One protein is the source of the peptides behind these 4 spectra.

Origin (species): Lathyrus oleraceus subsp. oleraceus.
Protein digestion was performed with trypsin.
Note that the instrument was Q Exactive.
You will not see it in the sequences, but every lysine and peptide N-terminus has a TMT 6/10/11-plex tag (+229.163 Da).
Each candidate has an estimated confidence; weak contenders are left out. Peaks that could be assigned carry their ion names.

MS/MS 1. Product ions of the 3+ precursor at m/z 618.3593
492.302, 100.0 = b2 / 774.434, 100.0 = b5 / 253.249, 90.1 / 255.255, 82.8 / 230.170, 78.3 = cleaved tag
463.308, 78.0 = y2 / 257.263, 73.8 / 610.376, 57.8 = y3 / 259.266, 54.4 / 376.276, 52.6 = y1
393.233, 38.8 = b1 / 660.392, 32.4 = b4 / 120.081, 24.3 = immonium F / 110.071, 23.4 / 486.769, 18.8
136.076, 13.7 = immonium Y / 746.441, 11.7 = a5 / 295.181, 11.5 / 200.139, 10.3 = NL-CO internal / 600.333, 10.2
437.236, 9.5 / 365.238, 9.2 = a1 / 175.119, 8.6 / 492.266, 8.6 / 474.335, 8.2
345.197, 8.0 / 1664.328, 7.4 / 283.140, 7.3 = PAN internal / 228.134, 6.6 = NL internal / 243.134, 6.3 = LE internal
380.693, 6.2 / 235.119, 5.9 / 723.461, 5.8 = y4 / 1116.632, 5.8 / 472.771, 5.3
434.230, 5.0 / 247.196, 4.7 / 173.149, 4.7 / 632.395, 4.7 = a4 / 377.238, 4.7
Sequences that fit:
* YVPANLENIFSK - 99%

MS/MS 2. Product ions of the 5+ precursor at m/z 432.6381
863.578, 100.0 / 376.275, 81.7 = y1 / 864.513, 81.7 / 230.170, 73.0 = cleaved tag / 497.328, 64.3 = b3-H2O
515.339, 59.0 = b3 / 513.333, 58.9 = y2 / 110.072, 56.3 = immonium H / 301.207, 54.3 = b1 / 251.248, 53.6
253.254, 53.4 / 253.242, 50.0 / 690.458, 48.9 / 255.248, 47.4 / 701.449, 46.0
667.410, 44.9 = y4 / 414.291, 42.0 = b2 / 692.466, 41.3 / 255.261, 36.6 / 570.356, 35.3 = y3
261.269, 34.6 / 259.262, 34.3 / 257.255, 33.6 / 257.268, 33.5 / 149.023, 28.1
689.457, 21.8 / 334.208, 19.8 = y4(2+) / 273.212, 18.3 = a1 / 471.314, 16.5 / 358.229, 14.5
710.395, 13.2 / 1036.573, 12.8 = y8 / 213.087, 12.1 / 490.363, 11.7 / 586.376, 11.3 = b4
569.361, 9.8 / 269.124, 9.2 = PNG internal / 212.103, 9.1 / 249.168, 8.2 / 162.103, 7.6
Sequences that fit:
* ALTAPDTSHPNGTPGHK - 99%

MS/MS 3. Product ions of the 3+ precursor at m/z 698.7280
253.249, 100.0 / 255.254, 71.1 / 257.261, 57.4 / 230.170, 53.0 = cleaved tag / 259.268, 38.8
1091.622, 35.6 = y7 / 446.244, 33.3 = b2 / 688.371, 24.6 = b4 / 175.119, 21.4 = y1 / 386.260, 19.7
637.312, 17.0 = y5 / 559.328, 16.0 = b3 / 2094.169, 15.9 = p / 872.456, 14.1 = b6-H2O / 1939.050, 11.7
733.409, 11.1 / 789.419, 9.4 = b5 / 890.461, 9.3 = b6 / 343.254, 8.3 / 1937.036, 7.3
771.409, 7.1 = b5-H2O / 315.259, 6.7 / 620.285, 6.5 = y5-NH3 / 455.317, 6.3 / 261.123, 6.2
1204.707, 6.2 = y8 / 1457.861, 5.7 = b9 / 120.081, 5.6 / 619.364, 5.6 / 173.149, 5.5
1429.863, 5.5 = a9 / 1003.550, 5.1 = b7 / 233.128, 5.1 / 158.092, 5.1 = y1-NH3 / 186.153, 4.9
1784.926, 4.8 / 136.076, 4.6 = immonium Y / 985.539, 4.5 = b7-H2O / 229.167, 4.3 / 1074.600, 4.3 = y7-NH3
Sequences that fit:
* TDLETTLPKPYMAR - 99%

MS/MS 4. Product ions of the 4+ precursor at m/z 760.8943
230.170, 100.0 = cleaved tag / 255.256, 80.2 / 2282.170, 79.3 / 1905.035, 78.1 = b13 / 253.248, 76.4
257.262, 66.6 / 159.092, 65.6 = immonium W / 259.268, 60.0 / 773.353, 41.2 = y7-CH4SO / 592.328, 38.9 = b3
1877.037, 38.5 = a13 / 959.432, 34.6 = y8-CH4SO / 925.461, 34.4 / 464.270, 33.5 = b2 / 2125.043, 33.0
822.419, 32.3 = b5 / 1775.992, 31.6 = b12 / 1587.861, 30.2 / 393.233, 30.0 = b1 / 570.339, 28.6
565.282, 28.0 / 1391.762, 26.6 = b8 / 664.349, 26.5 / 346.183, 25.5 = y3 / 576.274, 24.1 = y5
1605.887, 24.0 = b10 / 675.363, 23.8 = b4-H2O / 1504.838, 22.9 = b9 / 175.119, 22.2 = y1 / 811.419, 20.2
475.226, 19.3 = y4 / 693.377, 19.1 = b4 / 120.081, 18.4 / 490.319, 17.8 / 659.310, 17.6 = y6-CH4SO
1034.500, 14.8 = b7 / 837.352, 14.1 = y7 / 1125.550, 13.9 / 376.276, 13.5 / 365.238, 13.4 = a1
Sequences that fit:
* YAQTEPDKLTLGEIWNM[Oxidation]TEGNR - 99%

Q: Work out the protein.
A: Peroxygenase (KIW84_063752, A0A9D4W9R0, Pisum sativum).

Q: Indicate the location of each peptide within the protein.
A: TDLETTLPKPYMAR (27-40), ALTAPDTSHPNGTPGHK (41-57), YVPANLENIFSK (148-159), YAQTEPDKLTLGEIWNMTEGNR (160-181).

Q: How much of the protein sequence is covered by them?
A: Of 241 residues, they cover 65 (27%).